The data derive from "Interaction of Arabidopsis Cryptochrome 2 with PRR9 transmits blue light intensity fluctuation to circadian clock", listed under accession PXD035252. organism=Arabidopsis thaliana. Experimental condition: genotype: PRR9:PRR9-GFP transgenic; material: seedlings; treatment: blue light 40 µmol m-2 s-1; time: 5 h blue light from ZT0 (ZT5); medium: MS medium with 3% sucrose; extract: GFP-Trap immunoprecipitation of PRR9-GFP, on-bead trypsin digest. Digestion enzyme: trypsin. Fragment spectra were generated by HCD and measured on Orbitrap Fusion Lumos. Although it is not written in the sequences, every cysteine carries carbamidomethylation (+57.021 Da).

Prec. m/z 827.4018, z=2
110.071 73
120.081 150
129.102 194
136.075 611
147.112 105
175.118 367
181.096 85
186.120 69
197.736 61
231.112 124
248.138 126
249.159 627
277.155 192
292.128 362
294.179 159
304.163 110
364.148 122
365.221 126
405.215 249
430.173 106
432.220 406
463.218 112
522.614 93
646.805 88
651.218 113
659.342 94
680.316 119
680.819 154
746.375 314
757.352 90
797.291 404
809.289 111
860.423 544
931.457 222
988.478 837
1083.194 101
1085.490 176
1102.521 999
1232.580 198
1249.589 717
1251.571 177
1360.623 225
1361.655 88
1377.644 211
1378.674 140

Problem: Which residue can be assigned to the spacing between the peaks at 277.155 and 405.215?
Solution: Gap of 128.060 observed, consistent with residue mass 128.059 for glutamine (Q).

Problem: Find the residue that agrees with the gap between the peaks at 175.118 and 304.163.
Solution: A gap of 129.045 fits glutamate (E), residue mass 129.043.

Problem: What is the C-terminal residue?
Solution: Arginine (R).

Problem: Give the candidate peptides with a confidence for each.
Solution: IYQFNGANSNIQER (very high)

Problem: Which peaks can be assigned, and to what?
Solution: immonium F at 120.081 | immonium Y at 136.075 | y1 at 175.118 | a2 at 249.159 | b2 at 277.155 | internal-YQ at 292.128 | y2 at 304.163 | b3 at 405.215 | y3 at 432.220 | y5 at 659.342 | y12-H2O++ at 680.316 | y12-NH3++ at 680.819 | y6 at 746.375 | y7 at 860.423 | y8 at 931.457 | y9 at 988.478 | y10-NH3 at 1085.490 | y10 at 1102.521 | y11-NH3 at 1232.580 | y11 at 1249.589 | y12-NH3 at 1360.623 | y12 at 1377.644